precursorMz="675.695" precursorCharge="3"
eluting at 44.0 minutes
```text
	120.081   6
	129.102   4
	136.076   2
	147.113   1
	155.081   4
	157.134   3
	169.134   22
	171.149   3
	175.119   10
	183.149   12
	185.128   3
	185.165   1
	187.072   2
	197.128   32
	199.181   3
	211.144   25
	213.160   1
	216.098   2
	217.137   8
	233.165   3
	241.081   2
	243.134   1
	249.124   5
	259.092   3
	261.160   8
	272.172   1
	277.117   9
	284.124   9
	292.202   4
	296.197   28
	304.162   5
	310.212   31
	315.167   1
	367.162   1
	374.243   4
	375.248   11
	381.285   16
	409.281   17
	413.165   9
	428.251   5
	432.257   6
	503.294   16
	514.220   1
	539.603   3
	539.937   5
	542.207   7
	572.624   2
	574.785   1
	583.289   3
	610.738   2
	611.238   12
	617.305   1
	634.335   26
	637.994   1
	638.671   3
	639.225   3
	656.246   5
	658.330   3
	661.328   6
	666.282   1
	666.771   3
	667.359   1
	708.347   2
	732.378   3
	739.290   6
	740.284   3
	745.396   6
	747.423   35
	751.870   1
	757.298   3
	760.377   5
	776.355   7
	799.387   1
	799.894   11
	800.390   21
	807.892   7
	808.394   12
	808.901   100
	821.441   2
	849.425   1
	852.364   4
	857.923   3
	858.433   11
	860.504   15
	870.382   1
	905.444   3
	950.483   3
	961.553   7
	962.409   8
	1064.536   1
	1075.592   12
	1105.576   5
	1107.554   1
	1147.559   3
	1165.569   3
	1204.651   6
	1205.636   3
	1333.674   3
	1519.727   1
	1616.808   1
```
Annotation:
* 175.119 = y1
* 304.162 = y2
* 432.257 = y3
* 503.294 = y4
* 634.335 = y5
* 747.423 = y6
* 860.504 = y7
* 961.553 = y8
* 1075.592 = y9
* 1333.674 = y11
* 760.377 = y13(2+)
* 1616.808 = y14
* 808.901 = y14(2+)
* 858.433 = y15(2+)
* 572.624 = y15(3+)
* 211.144 = b2
* 310.212 = b3
* 409.281 = b4
* 821.441 = b8
* 950.483 = b9
* 1064.536 = b10
* 1165.569 = b11
* 617.305 = y5-17
* 799.894 = y14-18(2+)
* 800.390 = y14-17(2+)
* 849.425 = y15-18(2+)
* 292.202 = b3-18
* 1147.559 = b11-18
* 183.149 = a2
* 381.285 = a4
* 155.081 = int. PG
* 169.134 = int. PV-28
* 187.072 = int. GE
* 197.128 = int. PV
* 216.098 = int. NT
* 241.081 = int. EE-18
* 259.092 = int. EE
* 284.124 = int. PGE
* 296.197 = int. PVV
* 413.165 = int. PGEE
* 542.207 = int. PGEEE
ID: LPVVPGEEENTILMAKER, 99%
Mods: none
Molecular formula: C88H149N23O29S
Monoisotopic mass: 2024.0612 Da
Explained intensity: 70%
Backbone bonds with an ion: 15 of 17
Source protein: Interferon-inducible GTPase 5 (IRGC, Q6NXR0)
Residues: 6-23
Measured neutral mass: 2024.063 Da

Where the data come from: Derived from Homo sapiens. The enzyme used for digestion was trypsin. Fragmentation method: HCD.